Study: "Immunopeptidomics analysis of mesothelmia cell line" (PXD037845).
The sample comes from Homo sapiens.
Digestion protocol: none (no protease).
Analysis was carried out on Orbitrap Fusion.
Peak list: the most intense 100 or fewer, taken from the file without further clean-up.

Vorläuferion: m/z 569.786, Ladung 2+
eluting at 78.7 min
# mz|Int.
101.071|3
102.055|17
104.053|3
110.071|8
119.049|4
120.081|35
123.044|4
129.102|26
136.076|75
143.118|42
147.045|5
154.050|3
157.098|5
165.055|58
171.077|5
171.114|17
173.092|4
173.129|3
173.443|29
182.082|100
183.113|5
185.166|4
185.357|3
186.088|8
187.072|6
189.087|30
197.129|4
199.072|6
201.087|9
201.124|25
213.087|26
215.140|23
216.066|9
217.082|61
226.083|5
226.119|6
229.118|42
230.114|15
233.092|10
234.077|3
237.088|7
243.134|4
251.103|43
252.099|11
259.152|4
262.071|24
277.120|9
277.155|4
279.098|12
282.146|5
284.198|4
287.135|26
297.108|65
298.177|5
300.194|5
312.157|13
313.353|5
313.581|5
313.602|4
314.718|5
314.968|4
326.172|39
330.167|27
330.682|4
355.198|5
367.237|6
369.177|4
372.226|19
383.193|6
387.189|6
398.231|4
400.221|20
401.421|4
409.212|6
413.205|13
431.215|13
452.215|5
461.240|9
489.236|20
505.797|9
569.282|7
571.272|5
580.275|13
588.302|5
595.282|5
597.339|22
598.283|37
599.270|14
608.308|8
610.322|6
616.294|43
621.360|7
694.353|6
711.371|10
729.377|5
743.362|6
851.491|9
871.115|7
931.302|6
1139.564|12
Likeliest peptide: SEITQGILDY [very high, 99%]
Theoretical neutral mass: 1137.5554 Da; Share of listed intensity explained: 41%; Bond coverage: 7 of 9; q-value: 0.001; Protein: Krev interaction trapped protein 1 (KRIT1, O00522); Organism: Homo sapiens; Stretches of unproven order: S1-E2, Q5-G6
Labelled peaks: Imm-Q (101.071); Imm-E (102.055); Imm-Y (136.076); y1 (182.082); a2 (189.087); b2-H2O (199.072); b2 (217.082); y2-H2O (279.098); internal GIL (284.198); internal TQG (287.135); y2 (297.108); b3-H2O (312.157); b3 (330.167); internal ITQG (400.221); b4-H2O (413.205); b4 (431.215); a6 (588.302); b6-H2O (598.283); b6-NH3 (599.270); b6 (616.294); b7-H2O (711.371); b7 (729.377)